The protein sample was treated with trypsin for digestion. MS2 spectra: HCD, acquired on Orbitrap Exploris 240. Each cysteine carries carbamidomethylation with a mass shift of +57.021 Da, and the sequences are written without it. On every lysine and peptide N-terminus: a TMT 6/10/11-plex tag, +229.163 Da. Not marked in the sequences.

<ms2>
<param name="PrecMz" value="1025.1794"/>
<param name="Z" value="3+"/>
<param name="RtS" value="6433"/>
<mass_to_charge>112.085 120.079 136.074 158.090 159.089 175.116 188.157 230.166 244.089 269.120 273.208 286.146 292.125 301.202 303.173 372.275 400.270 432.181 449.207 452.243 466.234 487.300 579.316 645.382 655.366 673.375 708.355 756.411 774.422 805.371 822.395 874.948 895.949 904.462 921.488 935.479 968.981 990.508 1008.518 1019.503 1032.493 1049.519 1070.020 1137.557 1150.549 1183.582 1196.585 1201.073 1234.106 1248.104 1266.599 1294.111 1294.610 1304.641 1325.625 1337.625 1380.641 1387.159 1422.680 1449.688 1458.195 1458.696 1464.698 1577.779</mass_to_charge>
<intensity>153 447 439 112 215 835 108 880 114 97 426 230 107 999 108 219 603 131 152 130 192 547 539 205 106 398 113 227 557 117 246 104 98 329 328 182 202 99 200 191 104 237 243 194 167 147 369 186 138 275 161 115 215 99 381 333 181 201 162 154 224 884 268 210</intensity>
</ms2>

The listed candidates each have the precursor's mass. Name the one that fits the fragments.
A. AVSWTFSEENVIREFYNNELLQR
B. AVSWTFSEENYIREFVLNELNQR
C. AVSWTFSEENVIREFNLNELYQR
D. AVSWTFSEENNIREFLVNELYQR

The answer is AVSWTFSEENVIREFNLNELYQR, option C.

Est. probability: 99%
Assignments: 112.085 is immonium R-NH3, 120.079 is immonium F, 136.074 is immonium Y, 158.090 is y1-NH3, 159.089 is immonium W, 175.116 is y1, 230.166 is intact tag, 244.089 is internal EN, 273.208 is a1, 286.146 is y2-NH3, 292.125 is internal YQ, 301.202 is b1, 303.173 is y2, 372.275 is a2, 400.270 is b2, 449.207 is y3-NH3, 466.234 is y3, 487.300 is b3, 579.316 is y4, 645.382 is a4, 655.366 is b4-H2O, 673.375 is b4, 708.355 is y5, 756.411 is b5-H2O, 774.422 is b5, 805.371 is y6-NH3, 822.395 is y6, 874.948 is b13++, 895.949 is y14-NH3++, 904.462 is y14++, 921.488 is b6, 935.479 is y7, 968.981 is y15++, 990.508 is b7-H2O, 1008.518 is b7, 1019.503 is p-NH3+++, 1032.493 is y8-NH3, 1049.519 is y8, 1070.020 is b16++, 1137.557 is b8, 1150.549 is y18++, 1183.582 is b18++, 1196.585 is y9, 1201.073 is y19++, 1248.104 is b19++, 1266.599 is b9, 1294.111 is y20++, 1294.610 is y20++ 13C, 1304.641 is b20++, 1325.625 is y10, 1337.625 is y21++, 1380.641 is b10, 1387.159 is y22++, 1464.698 is y11-NH3, 1577.779 is y12-NH3